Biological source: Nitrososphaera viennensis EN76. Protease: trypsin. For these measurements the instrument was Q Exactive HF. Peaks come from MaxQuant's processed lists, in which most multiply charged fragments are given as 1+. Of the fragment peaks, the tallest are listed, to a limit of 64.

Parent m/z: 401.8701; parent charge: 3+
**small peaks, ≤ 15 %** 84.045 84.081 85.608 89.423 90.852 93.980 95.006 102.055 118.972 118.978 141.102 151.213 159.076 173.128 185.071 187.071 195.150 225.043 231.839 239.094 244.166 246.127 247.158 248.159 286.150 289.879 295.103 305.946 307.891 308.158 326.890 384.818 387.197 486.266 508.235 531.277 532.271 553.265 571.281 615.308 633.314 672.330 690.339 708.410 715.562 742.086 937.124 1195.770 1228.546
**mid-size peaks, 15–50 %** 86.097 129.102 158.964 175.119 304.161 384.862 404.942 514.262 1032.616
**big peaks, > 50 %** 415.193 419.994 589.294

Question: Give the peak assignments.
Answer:
mz,ion
175.119,y(1)+ +R
304.161,y(2)+ +E
532.271,y(4)+ +EV
589.294,y(5)+ +G
690.339,y(6)+ +T
286.150,b(2)+ +RE
415.193,b(3)+ +E
514.262,b(4)+ +V
615.308,b(5)+ +T
308.158,b(5)++
672.330,b(6)+ +G
571.281,y(5)-H2O+
387.197,a(3)+
486.266,a(4)+
84.045,imm(E-H2O)
102.055,imm(E)

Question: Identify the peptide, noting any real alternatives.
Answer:
1. REEVTGEVER, 99%

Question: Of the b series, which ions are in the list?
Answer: b2, b3, b4, b5 and b6.

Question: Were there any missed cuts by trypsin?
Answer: missed=1; after R1.